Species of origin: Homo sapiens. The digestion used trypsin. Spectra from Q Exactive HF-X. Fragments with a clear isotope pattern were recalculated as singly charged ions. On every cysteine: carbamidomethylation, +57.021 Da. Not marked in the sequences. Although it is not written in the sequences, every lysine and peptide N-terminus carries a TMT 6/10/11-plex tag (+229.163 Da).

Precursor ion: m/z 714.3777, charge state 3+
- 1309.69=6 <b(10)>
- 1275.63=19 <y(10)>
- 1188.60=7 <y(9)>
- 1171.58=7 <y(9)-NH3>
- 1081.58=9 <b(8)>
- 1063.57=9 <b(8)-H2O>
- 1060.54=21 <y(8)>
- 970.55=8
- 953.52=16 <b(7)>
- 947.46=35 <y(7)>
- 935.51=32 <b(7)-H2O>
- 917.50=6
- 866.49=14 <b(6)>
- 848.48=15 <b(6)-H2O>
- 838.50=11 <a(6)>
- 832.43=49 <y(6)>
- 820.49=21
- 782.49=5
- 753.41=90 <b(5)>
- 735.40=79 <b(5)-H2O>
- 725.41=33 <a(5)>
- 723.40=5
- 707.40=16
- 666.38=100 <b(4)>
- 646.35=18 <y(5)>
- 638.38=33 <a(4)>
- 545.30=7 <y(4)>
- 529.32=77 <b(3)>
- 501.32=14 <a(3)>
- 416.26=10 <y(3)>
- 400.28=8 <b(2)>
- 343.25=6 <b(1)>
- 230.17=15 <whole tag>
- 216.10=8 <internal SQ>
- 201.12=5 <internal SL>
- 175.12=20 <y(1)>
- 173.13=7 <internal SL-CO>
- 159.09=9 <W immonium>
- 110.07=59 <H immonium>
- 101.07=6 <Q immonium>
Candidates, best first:
1. LGEHSLSQLDWTEQIR, 99%
Molecular formula: C91[13C]4H150N25[15N]O30; Precursor mass error: -0.1 ppm; Cleavages seen: 14 of 15; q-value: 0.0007; Taxon: Homo sapiens; Neutral mass: 2140.111 Da